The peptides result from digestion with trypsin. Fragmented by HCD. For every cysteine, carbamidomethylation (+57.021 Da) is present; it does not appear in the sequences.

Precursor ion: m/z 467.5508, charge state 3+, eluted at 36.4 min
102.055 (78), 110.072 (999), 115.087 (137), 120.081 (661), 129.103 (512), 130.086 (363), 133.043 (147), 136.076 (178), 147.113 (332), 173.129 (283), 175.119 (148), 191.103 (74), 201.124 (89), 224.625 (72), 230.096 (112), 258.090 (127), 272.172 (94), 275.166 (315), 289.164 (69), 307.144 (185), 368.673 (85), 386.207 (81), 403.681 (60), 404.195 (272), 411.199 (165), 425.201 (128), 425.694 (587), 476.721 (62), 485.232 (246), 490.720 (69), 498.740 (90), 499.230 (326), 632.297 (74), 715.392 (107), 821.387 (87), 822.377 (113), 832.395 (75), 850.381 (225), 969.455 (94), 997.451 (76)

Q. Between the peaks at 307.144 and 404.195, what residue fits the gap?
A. They sit 97.051 apart, and that matches proline (P) (residue mass 97.053).

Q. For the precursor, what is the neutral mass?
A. It is 1399.631 Da, since (m/z − 1.00728) × 3 gives that value.

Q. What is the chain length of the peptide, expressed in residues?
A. A total of 11 residues.

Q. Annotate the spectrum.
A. 147.11: y1+; 307.14: y2+; 404.20: y3+; 632.30: y10++; 368.67: b6++; 850.38: b7+; 425.69: b7++; 997.45: b8+; 499.23: b8++; 129.10: y1-H2O+; 130.09: y1-NH3+; 490.72: b8-NH3++; 969.46: a8+; 230.10: int. PC-CO; 258.09: int. PC; 102.06: immonium E; 110.07: immonium H; 120.08: immonium F; 133.04: immonium C(cam)

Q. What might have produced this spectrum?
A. HN[+0.9840]RTPENFPCK
Est. probability: 85%
Close rivals: HNRTPEN[+0.9840]FPCK (10%)

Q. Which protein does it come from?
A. Plasminogen (PLG, P00747, Homo sapiens), residues 307 to 317; number of other genes with the same peptide: 1.

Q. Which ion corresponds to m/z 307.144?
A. Identity of m/z 307.144: y2+ - the last 2 residues (CK), charge 1+.